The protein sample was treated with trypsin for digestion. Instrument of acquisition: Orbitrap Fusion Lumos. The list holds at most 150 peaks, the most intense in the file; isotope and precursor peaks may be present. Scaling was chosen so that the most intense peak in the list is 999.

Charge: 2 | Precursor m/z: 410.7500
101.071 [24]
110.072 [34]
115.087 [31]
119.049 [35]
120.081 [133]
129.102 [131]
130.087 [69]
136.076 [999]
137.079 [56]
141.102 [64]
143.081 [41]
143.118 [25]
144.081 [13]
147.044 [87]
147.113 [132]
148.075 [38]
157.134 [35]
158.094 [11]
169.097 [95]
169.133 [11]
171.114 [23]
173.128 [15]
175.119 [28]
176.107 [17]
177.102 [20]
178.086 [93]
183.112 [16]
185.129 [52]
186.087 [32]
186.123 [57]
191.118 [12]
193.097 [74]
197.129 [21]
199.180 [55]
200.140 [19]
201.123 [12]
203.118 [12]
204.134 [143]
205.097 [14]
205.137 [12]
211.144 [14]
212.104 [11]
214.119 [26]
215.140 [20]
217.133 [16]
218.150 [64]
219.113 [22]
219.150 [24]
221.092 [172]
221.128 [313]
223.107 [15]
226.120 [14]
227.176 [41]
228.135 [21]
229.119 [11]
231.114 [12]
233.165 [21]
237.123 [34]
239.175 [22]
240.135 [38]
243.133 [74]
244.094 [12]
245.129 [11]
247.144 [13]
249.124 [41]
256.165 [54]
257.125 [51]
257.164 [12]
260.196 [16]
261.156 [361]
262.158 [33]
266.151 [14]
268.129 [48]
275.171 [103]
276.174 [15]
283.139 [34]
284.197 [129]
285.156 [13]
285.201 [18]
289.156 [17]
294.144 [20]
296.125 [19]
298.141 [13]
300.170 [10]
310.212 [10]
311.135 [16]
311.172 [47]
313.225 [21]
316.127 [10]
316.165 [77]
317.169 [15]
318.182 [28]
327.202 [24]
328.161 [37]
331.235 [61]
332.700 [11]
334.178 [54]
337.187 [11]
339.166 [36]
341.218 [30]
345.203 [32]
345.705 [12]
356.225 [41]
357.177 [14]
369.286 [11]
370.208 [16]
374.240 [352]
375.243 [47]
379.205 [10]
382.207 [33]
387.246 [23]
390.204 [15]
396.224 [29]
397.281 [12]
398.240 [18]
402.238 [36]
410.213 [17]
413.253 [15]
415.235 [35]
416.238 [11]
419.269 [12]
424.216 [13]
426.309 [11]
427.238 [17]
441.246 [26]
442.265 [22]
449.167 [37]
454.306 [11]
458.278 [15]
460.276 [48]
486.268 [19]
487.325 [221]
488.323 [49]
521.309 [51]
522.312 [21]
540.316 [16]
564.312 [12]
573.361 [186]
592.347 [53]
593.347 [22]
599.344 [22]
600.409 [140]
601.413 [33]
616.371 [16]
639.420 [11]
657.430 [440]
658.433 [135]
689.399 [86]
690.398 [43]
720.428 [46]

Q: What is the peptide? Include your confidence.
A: YGLLLGGK (almost certain)

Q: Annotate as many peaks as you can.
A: 147.113 is y1 +K, 204.134 is y2 +G, 261.156 is y3 +G, 374.240 is y4 +L, 487.325 is y5 +L, 600.409 is y6 +L, 657.430 is y7 +G, 221.092 is b2 +YG, 334.178 is b3 +L, 129.102 is y1-H2O, 130.087 is y1-NH3, 186.123 is y2-H2O, 316.165 is b3-H2O, 193.097 is a2, 402.238 is precursor-NH3(2+), 143.118 is GL-CO internal, 171.114 is GL internal, 199.180 is LL-CO internal, 227.176 is LL internal, 228.135 is LGG internal, 284.197 is GLL internal, 341.218 is LLGG internal, 397.281 is GLLL internal, 136.076 is imm Y, 137.079 is imm Y M+1, 205.137 is y2 M+1, 262.158 is y3 M+1, 285.201 is GLL internal M+1, 317.169 is b3-H2O M+1, 375.243 is y4 M+1, 488.323 is y5 M+1, 601.413 is y6 M+1, 658.433 is y7 M+1
Probably mixed in: IAAANVPAFVAGK, charge 3, m/z 410.24; its peaks: 185.129 is b2, 256.165 is b3, 275.171 is y3, 327.202 is b4, 441.246 is b5, 521.309 is y5, 540.316 is b6, 592.347 is y6, 689.399 is y7